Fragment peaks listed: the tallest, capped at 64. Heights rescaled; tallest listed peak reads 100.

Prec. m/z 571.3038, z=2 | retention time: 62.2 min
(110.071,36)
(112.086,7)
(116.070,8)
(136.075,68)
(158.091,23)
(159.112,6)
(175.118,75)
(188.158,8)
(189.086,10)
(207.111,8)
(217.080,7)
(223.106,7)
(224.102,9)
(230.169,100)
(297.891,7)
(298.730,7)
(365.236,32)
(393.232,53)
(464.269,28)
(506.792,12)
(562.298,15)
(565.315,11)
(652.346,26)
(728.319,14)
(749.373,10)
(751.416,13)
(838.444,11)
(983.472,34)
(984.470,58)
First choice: [+229.1629]-YATSVSER
Match confidence: 0.99
Mods: a TMT 6/10/11-plex tag on the N-terminus
Explained intensity: 70%
Bonds covered: 7 of 7
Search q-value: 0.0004
Neutral mass: 1140.593 Da
Order not fixed by the main ion series: none
Peak labels:
(110.071,36) <?>
(112.086,7) <imm R-NH3>
(116.070,8) <?>
(136.075,68) <imm Y>
(158.091,23) <y1-NH3>
(159.112,6) <?>
(175.118,75) <y1>
(188.158,8) <?>
(189.086,10) <int. TS>
(207.111,8) <?>
(217.080,7) <int. SE>
(223.106,7) <?>
(224.102,9) <?>
(230.169,100) <intact tag>
(297.891,7) <?>
(298.730,7) <?>
(365.236,32) <a1>
(393.232,53) <b1>
(464.269,28) <b2>
(506.792,12) <?>
(562.298,15) <prec-H2O^2+>
(565.315,11) <b3>
(652.346,26) <b4>
(728.319,14) <?>
(749.373,10) <y7>
(751.416,13) <b5>
(838.444,11) <b6>
(983.472,34) <?>
(984.470,58) <?>

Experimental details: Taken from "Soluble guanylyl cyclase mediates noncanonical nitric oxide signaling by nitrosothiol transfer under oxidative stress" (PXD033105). The study's record names Mus musculus and Rattus norvegicus. Proteins were cut into peptides with trypsin. Measured on Q Exactive HF.